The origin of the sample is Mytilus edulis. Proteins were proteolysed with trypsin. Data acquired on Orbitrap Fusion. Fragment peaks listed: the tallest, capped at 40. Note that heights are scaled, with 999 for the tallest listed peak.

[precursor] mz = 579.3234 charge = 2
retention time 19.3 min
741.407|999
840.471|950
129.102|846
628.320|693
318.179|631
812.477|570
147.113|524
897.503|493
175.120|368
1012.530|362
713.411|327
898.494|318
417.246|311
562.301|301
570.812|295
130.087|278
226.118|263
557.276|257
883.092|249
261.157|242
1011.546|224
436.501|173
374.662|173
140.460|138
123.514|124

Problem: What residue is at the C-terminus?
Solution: K = lysine.

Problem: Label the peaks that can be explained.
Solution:
147.113 y1
261.157 y2
318.179 y3
417.246 y4
557.276 b5
628.320 b6
741.407 b7
840.471 b8
897.503 b9
1011.546 b10
129.102 y1-H2O
130.087 y1-NH3
713.411 a7
812.477 a8
570.812 precursor-NH3²⁺

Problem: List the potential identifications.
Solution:
1. RSNQAALVGNK (prob. 0.99)

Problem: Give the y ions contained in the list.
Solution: y1, y2, y3 and y4.

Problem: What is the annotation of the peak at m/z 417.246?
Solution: mz=417.246; ion=y4; description=the last 4 residues (VGNK), charge 1+

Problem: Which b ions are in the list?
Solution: b5, b6, b7, b8, b9 and b10.